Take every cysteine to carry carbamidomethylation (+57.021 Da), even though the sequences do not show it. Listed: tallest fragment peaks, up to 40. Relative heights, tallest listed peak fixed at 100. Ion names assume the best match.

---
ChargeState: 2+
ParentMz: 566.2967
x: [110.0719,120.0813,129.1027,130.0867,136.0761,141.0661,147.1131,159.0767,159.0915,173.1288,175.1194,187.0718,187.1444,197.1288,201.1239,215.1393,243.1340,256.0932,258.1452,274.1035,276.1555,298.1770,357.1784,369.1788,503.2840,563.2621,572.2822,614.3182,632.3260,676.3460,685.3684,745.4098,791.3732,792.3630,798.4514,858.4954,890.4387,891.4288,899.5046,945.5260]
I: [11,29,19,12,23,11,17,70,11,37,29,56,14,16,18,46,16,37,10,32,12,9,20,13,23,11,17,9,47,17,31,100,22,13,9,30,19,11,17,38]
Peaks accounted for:
147.11  y1
276.16  y2
503.28  y4
632.33  y5
745.41  y6
858.50  y7
945.53  y8
187.07  b2
274.10  b3
129.10  y1-H2O
130.09  y1-NH3
258.15  y2-H2O
614.32  y5-H2O
256.09  b3-H2O
369.18  b4-H2O
159.08  a2
173.13  int(SL-CO)
201.12  int(SL)
215.14  int(LE-CO)
243.13  int(LE)
357.18  int(LEN)
Top hit: DASLLENLEK, probability 0.99
Precursor mass error: -2.7 ppm
Bonds covered: 7 of 9
Observed mass: 1130.579 Da
Residues whose order the peaks leave open: D1-A2, N7-L8

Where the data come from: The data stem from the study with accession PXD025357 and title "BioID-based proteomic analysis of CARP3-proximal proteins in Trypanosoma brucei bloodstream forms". The sample was taken from Trypanosoma brucei. Sample conditions: material: cells; time: bloodstream form. The proteins were cleaved with trypsin. Measurements were performed with Q Exactive as the instrument. Fragment m/z values are singly charged equivalents where a charge could be assigned, and as recorded otherwise.